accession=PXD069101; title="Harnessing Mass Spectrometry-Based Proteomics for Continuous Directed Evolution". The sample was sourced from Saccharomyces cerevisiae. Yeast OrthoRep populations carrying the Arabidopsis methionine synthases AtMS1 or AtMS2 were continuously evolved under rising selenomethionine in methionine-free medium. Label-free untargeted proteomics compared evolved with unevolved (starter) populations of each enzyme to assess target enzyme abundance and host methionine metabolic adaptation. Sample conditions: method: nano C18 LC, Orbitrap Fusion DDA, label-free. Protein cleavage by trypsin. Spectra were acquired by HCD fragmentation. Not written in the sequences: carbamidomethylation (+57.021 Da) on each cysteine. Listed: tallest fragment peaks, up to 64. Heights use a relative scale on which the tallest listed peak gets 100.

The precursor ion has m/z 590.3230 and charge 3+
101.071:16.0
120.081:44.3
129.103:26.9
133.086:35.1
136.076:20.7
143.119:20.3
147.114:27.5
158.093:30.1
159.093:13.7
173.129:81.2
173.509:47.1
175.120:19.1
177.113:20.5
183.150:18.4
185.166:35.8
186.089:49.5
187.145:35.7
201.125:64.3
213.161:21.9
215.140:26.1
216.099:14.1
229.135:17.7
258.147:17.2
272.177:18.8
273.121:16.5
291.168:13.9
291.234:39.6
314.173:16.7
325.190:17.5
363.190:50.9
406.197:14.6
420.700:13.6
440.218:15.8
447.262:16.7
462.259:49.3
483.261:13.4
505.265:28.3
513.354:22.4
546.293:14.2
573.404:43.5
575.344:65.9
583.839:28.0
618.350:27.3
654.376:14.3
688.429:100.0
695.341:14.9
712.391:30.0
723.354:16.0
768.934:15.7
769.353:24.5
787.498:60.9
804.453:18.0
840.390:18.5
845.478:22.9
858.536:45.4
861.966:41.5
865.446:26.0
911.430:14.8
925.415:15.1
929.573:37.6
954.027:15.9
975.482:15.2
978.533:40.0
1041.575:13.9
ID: NASPINDGAAAVILVSEK
Assignment confidence: very high, 99%
Not ruled out: none
Mods: none
Elemental formula: C76H129N21O27
Precursor mass error: +5.9 ppm
Intensity explained: 37%
Backbone bonds with an ion: 12 of 17
Species: Saccharomyces cerevisiae
Neutral mass: 1767.947 Da
Order taken from the database: N1-A2, P4-I5, N6-G8, S16-E17
What each peak is: 688.43 -> y6 | 575.34 -> y5 | 787.50 -> y7 | 363.19 -> y3 | 186.09 -> b2 | 462.26 -> y4 | 858.54 -> y8 | 929.57 -> y9 | 158.09 -> a2 | 147.11 -> y1 | 129.10 -> y1-18 | 769.35 -> b8 | 840.39 -> b9 | 325.19 -> int(PIN) | 258.15 -> y2-18 | 273.12 -> b3 | 440.22 -> int(PIND) | 911.43 -> b10 | 483.26 -> b5